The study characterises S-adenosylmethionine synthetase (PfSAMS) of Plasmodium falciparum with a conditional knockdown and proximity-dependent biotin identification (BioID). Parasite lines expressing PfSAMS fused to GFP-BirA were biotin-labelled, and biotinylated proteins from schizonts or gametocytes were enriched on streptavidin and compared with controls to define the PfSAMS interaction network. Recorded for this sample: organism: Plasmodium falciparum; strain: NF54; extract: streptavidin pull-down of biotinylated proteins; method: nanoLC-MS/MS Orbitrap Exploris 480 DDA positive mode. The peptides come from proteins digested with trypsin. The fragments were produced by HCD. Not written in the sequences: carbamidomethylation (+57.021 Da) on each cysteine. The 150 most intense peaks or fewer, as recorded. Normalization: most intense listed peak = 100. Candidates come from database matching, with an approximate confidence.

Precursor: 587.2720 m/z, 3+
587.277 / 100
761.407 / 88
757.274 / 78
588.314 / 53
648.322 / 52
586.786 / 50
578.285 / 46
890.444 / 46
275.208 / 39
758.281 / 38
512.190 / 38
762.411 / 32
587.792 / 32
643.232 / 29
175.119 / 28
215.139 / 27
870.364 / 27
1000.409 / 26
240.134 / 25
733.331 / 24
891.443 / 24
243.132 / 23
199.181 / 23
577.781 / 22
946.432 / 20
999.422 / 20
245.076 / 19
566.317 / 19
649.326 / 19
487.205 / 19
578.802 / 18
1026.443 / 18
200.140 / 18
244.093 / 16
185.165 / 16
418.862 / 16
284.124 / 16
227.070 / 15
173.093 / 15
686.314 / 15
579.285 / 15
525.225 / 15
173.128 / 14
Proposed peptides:
1. MNHEMNIELDEEKK | 99%
Theoretical neutral mass: 1758.7917 Da; Explained intensity: 48%; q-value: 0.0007; Observed mass: 1758.794 Da; Order not fixed by the main ion series: M1-E4, D10-E12
Ion assignments: internal-IE-CO at 215.139, internal-IE at 243.132, internal-DE at 245.076, y2 at 275.208, internal-ELDE at 487.205, b4 at 512.190, b5 at 643.232, y5 at 648.322, y5 isotope at 649.326, b6 at 757.274, b6 isotope at 758.281, y6 at 761.407, y6 isotope at 762.411, b7 at 870.364, y7 at 890.444, y7 isotope at 891.443, b8 at 999.422